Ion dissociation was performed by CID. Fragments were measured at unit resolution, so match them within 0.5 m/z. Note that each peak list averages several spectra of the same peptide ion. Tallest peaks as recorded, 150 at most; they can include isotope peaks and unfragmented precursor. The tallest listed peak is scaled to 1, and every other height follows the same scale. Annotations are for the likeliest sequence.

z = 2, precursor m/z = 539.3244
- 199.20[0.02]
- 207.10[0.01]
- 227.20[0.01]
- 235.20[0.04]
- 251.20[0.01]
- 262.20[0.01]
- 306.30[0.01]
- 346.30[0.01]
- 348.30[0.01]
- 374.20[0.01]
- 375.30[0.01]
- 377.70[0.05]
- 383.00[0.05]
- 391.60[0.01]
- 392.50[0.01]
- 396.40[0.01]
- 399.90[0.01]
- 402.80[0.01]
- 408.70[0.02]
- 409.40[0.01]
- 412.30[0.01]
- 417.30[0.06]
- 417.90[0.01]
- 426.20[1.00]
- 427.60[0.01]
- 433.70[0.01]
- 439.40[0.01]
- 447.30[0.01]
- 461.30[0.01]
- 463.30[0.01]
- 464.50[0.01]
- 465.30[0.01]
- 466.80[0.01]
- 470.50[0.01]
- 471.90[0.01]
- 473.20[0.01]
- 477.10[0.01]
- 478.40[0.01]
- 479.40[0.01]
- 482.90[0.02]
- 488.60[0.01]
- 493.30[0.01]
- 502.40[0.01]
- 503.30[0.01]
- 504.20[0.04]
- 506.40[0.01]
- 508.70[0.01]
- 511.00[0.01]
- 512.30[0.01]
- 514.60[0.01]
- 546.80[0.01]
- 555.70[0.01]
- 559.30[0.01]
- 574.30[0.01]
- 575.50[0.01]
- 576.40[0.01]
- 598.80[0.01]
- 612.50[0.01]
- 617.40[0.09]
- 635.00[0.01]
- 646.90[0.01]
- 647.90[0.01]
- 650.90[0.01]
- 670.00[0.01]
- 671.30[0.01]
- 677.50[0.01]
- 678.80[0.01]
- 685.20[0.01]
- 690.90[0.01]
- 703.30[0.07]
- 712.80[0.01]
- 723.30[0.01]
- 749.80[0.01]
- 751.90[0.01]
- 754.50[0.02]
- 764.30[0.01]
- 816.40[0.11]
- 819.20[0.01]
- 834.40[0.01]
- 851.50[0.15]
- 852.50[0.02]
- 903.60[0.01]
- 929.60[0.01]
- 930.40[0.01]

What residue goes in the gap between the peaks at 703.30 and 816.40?
The spacing comes out at 113.10. That corresponds to leucine or isoleucine (L/I), residue mass 113.08.

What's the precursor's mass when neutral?
1076.634 Da, i.e. (m/z − 1.00728) × 2.

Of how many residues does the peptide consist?
Number of residues: 9.

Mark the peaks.
y6^2 377.70
y7-18^2 417.30
y7^2 426.20
y4 504.20
y5 617.40
b6 703.30
b7 816.40
y7 851.50
y7 iso1 852.50

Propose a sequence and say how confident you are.
LLPHLEISR (0.99)